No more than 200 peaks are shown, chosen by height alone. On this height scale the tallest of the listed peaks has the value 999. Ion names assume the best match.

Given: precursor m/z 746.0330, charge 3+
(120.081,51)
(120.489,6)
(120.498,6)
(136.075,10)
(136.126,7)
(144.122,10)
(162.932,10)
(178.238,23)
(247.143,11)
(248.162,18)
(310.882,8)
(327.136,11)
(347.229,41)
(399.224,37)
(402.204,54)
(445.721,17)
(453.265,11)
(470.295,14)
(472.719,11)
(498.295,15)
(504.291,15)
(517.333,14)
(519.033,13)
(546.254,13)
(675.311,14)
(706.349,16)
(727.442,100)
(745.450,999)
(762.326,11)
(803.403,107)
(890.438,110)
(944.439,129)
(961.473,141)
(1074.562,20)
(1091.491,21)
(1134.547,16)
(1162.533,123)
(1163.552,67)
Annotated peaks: 120.081 = imm F | 402.204 = y7^2 | 445.721 = y8^2 | 472.719 = b8^2 | 504.291 = y4 | 546.254 = b9^2 | 706.349 = y6 | 803.403 = y7 | 890.438 = y8 | 944.439 = b8 | 961.473 = y9 | 1074.562 = y10 | 1091.491 = b9 | 1134.547 = a10 | 1162.533 = b10
Candidates, best first:
* EREAIESEFAIASPSDSNRK (probable)
Modified residues: none
Chemical formula: C93H150N28O36
Calculated mass: 2235.0768 Da
Explained intensity: 37%
Bonds covered: 8 of 19
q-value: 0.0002
Residues whose order the peaks leave open: E1-E8, S15-D16, S17-K20

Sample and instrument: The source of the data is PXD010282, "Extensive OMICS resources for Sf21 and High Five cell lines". The study's record names Spodoptera frugiperda and Trichoplusia ni. Experimental condition: strain: High Five; material: cells; extract: tryptic peptides, high pH reversed-phase prefractionated; method: MaxQuant Andromeda peak list, HCD FTMS. The digesting enzyme was trypsin. The peak lists were processed by MaxQuant, which moves fragments of known charge to their 1+ m/z.